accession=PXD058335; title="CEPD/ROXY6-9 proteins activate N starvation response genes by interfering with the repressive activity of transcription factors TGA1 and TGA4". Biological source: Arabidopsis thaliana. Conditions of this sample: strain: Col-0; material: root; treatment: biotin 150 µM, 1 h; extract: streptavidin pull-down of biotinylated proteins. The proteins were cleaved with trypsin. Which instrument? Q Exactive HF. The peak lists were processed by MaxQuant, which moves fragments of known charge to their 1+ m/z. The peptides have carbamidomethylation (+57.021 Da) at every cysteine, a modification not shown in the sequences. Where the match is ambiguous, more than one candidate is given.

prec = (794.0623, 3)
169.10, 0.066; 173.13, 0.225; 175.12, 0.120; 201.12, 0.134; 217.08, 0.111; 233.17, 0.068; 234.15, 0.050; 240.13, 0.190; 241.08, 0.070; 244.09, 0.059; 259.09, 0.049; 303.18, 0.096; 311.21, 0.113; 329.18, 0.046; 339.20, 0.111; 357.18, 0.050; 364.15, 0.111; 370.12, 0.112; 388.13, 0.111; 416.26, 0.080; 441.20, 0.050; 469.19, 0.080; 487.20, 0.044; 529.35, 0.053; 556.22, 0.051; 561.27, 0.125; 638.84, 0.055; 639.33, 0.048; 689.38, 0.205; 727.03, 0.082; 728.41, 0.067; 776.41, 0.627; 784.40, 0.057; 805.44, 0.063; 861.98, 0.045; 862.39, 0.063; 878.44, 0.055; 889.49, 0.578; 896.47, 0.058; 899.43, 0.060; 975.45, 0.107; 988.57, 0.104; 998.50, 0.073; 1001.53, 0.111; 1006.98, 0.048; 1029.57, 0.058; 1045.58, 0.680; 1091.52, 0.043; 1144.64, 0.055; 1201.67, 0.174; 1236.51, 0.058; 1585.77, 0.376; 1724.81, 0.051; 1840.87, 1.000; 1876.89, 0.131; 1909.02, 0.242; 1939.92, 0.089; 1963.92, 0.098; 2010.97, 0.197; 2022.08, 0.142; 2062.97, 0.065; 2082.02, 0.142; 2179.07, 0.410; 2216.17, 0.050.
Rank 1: EEEVSSSLCSAGVGVISCIIQR (90%)
Molecular formula: C97H166N28O37S2; Calculated monoisotopic mass: 2379.1410 Da; Mass error: +10.1 ppm; Intensity explained: 37%; Observed mass: 2379.165 Da
Fragment assignments:
175.12 → y1
303.18 → y2
416.26 → y3
529.35 → y4
689.38 → y5
776.41 → y6
889.49 → y7
988.57 → y8
1045.58 → y9
1201.67 → y11
259.09 → b2
388.13 → b3
487.20 → b4
1236.51 → b12
241.08 → b2-H2O
370.12 → b3-H2O
469.19 → b4-H2O
556.22 → b5-H2O